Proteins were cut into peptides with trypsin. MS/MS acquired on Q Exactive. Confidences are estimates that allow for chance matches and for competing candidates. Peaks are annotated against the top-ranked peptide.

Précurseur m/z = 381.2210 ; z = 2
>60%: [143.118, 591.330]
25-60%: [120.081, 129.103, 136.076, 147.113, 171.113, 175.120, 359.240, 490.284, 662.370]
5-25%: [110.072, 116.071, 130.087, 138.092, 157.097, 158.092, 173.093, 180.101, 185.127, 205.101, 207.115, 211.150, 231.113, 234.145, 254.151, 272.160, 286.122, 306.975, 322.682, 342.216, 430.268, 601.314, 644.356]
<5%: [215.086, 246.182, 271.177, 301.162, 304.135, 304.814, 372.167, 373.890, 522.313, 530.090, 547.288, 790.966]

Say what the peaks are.
- y1 +R, 175.120
- y3 +AL, 359.240
- y4 +M, 490.284
- y5 +T, 591.330
- y6 +A, 662.370
- b2 +VA, 171.113
- b3 +T, 272.160
- y1-NH3, 158.092
- y2-NH3, 271.177
- y3-NH3, 342.216
- y6-H2O, 644.356
- y6-H2O++, 322.682
- b3-H2O, 254.151
- a2, 143.118
- internal AT, 173.093
- internal AL, 185.127
- internal ATM-H2O, 286.122
- internal ATM, 304.135

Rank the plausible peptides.
VATMALR, probability 99%

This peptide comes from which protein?
Diacylglycerol kinase (dagK, O31502), residues 235 to 241.

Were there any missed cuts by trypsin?
No missed sites.

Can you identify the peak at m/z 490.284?
m/z: 490.284 | Ion: y4 | Description: the last 4 residues (MALR), charge 1+